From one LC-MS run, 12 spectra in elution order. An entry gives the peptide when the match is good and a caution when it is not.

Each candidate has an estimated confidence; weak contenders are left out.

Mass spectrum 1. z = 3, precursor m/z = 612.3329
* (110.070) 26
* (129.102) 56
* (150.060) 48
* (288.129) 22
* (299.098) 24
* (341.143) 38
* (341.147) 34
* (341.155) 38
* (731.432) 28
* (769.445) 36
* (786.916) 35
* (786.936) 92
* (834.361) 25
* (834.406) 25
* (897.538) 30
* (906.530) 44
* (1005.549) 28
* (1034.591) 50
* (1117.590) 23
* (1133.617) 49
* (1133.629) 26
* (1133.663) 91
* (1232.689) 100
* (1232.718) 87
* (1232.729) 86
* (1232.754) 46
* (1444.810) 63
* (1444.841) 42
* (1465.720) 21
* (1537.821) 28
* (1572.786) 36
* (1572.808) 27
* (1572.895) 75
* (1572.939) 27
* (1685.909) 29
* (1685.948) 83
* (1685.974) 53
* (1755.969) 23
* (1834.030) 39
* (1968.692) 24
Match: KPPQYIAVHVVPDQLM - fairly confident
Precursor mass error: -2.3 ppm
Share of listed intensity explained: 39%
Organism: Homo sapiens
Peak identities:
  110.070 H immonium
  150.060 y1+
  341.147 internal-PDQ
  786.936 b14++
  897.538 b8+
  1034.591 b9+
  1133.663 b10+
  1232.718 b11+
  1444.810 b13+
  1572.895 b14+
  1685.948 b15+

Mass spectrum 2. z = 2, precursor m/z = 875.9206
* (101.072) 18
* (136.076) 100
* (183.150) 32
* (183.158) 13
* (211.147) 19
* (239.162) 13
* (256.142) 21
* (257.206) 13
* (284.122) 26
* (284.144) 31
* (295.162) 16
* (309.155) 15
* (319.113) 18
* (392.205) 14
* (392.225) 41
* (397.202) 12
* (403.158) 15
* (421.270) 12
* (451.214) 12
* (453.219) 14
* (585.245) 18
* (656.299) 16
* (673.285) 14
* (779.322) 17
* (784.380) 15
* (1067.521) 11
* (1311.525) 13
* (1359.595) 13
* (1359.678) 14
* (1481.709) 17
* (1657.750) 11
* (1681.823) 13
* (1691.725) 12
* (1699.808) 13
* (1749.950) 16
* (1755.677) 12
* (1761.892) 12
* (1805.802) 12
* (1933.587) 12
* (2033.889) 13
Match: TPEGAEAKPWYEPIY - fairly confident
Precursor mass error: +0.9 ppm
Share of listed intensity explained: 35%
Organism: Homo sapiens
Peak identities:
  136.076 Y immonium
  284.122 internal-PEG
  295.162 y2+
  392.225 y3+
  585.245 b6+
  656.299 b7+
  784.380 b8+
  1067.521 b10+
  1359.595 b12+

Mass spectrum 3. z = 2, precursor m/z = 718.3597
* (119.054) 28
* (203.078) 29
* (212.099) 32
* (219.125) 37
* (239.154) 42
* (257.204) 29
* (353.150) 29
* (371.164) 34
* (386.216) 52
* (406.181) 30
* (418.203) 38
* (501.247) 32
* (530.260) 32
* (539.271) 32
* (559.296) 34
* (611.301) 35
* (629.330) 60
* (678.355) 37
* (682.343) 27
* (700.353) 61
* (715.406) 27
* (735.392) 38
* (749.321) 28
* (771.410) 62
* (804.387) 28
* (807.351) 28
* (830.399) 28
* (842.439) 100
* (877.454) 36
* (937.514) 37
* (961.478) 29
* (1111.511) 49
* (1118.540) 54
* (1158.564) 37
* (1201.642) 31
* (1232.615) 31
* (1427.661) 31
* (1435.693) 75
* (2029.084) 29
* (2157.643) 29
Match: KDATNVAAAFEEAV - fairly confident
Precursor mass error: +4.0 ppm
Share of listed intensity explained: 26%
Organism: Homo sapiens
Peak identities:
  530.260 b5+
  629.330 b6+
  682.343 b7-H2O+
  700.353 b7+
  771.410 b8+
  842.439 b9+
  1118.540 b11+

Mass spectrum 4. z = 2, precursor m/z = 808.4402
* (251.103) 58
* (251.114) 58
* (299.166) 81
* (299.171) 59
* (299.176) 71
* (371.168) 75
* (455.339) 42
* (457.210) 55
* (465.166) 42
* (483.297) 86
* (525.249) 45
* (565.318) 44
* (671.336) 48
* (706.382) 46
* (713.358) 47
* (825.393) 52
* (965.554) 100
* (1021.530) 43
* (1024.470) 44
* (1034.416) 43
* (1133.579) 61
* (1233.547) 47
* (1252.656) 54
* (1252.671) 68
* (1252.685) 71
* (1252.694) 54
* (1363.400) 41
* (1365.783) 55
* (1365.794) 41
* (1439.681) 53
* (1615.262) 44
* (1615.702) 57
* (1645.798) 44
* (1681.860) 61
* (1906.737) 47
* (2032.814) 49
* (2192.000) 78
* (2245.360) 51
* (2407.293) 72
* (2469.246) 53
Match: LANIAVDKANLEIMT - fairly confident
Precursor mass error: +0.5 ppm
Share of listed intensity explained: 17%
Organism: Homo sapiens
Peak identities:
  251.103 y2+
  299.171 b3+
  483.297 b5+
  1133.579 y10+
  1252.694 b12+
  1365.783 b13+

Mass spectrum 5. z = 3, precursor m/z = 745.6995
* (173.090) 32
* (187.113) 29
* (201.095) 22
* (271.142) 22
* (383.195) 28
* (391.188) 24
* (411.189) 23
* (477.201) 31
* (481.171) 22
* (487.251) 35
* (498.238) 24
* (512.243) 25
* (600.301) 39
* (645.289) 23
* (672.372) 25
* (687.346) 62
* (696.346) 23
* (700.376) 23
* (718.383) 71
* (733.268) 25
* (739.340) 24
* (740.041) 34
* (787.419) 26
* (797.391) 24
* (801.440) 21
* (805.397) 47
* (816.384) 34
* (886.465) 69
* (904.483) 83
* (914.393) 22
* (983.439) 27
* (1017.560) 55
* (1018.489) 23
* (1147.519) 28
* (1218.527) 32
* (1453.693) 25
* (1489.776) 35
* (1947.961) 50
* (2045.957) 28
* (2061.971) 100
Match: DVFDKLSVIAEDSESGKQNPG - fairly confident
Precursor mass error: +2.9 ppm
Share of listed intensity explained: 44%
Organism: Homo sapiens
Peak identities:
  173.090 y2+
  477.201 b4+
  600.301 y6+
  687.346 y7+
  700.376 b6-H2O+
  718.383 b6+
  805.397 b7+
  816.384 y8+
  886.465 b8-H2O+
  904.483 b8+
  1017.560 b9+
  1218.527 y12+
  2045.957 b19-NH3+

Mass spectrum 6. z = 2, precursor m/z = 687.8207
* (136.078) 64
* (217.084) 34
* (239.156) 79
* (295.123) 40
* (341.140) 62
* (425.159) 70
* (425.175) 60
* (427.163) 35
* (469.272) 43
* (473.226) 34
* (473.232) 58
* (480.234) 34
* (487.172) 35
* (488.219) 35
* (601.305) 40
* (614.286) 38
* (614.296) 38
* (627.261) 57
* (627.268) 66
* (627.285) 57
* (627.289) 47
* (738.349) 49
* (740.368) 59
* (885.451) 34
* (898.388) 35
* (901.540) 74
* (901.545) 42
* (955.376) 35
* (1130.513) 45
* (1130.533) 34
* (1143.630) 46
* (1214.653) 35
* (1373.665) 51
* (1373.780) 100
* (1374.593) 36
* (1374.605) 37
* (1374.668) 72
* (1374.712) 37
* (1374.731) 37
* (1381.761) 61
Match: FPDQFIHLGGDE - fairly confident
Precursor mass error: +1.2 ppm
Share of listed intensity explained: 14%
Organism: Homo sapiens
Peak identities:
  488.219 b4+
  614.286 y11++
  614.296 b11++
  627.268 y6+
  740.368 y7+
  1130.513 y10+

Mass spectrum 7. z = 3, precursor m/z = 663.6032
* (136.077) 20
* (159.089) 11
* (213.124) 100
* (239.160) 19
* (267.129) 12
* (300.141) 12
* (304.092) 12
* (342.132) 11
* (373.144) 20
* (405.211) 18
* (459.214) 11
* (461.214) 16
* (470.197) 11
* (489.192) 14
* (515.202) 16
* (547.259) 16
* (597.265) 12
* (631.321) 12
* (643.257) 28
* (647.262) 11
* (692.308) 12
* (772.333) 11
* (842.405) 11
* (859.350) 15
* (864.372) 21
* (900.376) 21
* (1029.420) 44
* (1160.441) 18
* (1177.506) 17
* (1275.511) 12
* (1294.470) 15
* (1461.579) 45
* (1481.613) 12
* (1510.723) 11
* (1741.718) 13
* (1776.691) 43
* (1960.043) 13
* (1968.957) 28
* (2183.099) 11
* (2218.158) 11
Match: KPEDWDEEMDGEWEPP - fairly confident
Precursor mass error: +4.8 ppm
Share of listed intensity explained: 34%
Organism: Homo sapiens
Peak identities:
  159.089 W immonium
  213.124 y2+
  342.132 internal-PED
  515.202 b8++
  900.376 b7+
  1029.420 b8+
  1160.441 b9+
  1776.691 b14+

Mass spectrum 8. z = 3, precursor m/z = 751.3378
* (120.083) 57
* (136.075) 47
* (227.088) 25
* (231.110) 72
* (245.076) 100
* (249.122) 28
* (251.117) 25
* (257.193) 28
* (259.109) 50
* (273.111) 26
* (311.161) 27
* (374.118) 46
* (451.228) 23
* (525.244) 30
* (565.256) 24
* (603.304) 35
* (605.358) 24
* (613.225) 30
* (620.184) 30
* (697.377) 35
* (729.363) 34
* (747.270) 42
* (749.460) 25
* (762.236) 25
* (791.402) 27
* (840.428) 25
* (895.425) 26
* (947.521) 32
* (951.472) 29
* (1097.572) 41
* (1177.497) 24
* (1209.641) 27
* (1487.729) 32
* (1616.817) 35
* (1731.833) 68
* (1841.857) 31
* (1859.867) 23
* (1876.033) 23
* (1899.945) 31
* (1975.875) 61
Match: EFDEDEMFYVDLDKKETV - fairly confident
Precursor mass error: +1.7 ppm
Share of listed intensity explained: 31%
Organism: Homo sapiens
Peak identities:
  120.083 F immonium
  136.075 Y immonium
  249.122 a2+
  259.109 b2-H2O+
  947.521 y8+
  1209.641 y10+
  1487.729 y12+
  1616.817 y13+
  1731.833 y14+
  1975.875 y16+

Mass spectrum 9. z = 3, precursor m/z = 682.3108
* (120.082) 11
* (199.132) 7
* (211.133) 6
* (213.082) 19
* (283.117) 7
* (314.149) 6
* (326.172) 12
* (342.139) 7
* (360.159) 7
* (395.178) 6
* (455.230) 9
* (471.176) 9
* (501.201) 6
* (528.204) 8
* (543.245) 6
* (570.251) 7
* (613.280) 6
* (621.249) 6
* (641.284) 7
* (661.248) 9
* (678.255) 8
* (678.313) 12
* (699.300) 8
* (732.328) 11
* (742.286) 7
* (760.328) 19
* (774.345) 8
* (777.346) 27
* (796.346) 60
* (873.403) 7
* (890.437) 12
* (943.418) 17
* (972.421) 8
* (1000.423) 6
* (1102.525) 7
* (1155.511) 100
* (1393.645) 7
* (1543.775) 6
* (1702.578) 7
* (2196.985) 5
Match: VGDYENVIPDFPEDEGIH - fairly confident
Precursor mass error: +2.2 ppm
Share of listed intensity explained: 65%
Organism: Homo sapiens
Peak identities:
  120.082 F immonium
  326.172 internal-IPD
  360.159 internal-PDF
  455.230 y4+
  471.176 internal-PEDE
  570.251 y5+
  641.284 internal-PEDEGI
  661.248 b6-NH3+
  699.300 y6+
  760.328 b7-NH3+
  777.346 b7+
  796.346 y7+
  873.403 b8-NH3+
  890.437 b8+
  943.418 y8+
  1102.525 b10+
  1155.511 y10+

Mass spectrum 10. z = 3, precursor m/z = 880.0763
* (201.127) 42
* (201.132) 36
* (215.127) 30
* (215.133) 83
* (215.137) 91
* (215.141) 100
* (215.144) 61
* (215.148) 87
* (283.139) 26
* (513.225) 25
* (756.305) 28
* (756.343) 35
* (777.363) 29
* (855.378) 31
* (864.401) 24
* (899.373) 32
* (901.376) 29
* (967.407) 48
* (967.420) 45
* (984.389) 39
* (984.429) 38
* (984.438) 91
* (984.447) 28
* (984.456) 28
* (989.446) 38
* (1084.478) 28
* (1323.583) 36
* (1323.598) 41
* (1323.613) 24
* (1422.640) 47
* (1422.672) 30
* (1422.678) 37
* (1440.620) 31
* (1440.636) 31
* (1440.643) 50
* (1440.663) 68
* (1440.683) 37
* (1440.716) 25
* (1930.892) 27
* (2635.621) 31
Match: DLQPWHSFGADSVPANTENEVEPV - tentative
Peak identities:
  201.127 a2+
  215.141 y2+
  283.139 internal-PAN
  777.363 b6+
  864.401 b7+
  1084.478 y10-NH3+
  1323.583 b12-H2O+
  1422.640 b13-H2O+
  1440.663 b13+

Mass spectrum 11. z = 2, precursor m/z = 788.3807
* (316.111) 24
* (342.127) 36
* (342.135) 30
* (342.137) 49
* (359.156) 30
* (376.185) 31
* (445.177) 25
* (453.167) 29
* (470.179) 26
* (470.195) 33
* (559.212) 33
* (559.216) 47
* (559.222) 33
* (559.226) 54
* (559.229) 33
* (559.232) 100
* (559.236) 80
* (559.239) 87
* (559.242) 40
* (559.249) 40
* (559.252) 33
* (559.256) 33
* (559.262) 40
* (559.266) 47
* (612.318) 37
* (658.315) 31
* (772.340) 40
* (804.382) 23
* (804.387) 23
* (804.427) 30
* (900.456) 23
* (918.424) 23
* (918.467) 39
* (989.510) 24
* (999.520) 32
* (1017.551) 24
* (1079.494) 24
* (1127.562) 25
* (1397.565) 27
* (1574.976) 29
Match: LDTDLFVGGVPEDQA - tentative
Peak identities:
  316.111 y3-NH3+
  342.135 internal-PED
  470.195 internal-PEDQ
  559.236 y5+
  658.315 y6+
  772.340 y8+
  804.427 b7+
  900.456 b9-H2O+
  918.467 b9+
  999.520 b10-H2O+
  1017.551 b10+

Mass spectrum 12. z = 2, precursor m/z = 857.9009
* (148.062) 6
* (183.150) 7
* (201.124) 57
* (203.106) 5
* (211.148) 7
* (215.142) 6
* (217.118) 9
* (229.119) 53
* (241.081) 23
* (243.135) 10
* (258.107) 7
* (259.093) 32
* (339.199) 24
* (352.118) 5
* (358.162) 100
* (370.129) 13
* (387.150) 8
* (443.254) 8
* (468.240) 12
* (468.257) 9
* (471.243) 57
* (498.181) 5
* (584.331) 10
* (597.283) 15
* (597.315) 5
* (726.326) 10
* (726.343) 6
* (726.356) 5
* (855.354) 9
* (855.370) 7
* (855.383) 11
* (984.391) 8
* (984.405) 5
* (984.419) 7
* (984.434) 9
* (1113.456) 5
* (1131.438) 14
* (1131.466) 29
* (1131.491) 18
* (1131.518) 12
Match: DIEIIPIQEEEEEE - fairly confident
Precursor mass error: +2.3 ppm
Share of listed intensity explained: 59%
Organism: Homo sapiens
Peak identities:
  148.062 y1+
  201.124 a2+
  229.119 b2+
  243.135 internal-IE
  258.107 internal-QE
  259.093 y2-H2O+
  358.162 b3+
  387.150 internal-QEE
  443.254 a4+
  471.243 b4+
  584.331 b5+
  1113.456 y9-H2O+
  1131.466 y9+

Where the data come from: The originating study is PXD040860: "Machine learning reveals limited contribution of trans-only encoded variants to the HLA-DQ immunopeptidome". The sample was taken from Homo sapiens. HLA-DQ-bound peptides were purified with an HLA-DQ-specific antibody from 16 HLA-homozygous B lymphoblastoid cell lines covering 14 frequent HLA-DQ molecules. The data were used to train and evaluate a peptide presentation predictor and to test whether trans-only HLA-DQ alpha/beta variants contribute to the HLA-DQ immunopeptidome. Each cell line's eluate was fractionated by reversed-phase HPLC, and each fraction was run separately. Conditions of this sample: run type: fraction series; strain: IHW09031; material: HLA-homozygous B lymphoblastoid cells; medium: RPMI with 15% fetal bovine serum and sodium pyruvate; extract: HLA-DQ-bound peptides (SPVL3 antibody affinity eluate); fraction: RP-HPLC fraction 23. No protease was added before measurement. Analysis was carried out on TripleTOF 5600.